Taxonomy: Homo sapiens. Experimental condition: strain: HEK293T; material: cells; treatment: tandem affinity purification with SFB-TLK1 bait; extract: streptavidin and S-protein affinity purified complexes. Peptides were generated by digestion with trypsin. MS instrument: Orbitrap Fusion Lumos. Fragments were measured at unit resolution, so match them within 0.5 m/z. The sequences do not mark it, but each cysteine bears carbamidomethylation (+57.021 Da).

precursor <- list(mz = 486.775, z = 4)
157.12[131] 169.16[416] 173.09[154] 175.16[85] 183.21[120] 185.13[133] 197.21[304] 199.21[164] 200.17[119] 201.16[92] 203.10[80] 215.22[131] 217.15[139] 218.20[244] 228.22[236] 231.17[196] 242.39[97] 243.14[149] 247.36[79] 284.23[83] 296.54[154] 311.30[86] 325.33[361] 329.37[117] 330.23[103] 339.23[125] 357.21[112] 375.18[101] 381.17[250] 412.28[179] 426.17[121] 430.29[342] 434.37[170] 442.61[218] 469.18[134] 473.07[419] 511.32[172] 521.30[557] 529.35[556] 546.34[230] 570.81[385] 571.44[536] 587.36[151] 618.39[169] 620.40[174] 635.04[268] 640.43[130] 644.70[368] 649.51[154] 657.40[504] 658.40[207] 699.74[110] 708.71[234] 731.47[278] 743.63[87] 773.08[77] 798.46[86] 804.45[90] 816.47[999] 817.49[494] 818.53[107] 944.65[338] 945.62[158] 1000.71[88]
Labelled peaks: y2 (218.20), y4 (434.37), y5 (521.30), y6 (620.40), y8 (816.47), y9 (944.65), y9^2 (473.07), y11^2 (570.81), y12^2 (644.70), y13^2 (708.71), b4 (430.29), b5 (529.35), b6 (657.40), b6^2 (329.37), b7 (804.45), b9 (1000.71), y8-H2O (798.46), b3-NH3 (284.23), b4-H2O (412.28), b5-H2O (511.32), b6 M+1 (658.40), y8 M+1 (817.49), y9 M+1 (945.62)
Putative peptide: KATEVQFPVKPVVSSEAK
Confidence: 99%
Other contenders: n/a
Calculated monoisotopic mass: 1943.0728 Da
Cleavages seen: 10 of 17
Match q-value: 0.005
From protein: Serine/threonine-protein kinase tousled-like 1 (TLK1, Q9UKI8)
Protein's organism: Homo sapiens
Measured neutral mass: 1943.071 Da
Termini: one end was not made by the enzyme
Residues the ladder does not order: K1-E4, P8-V9, P11-V12, S15-E16, A17-K18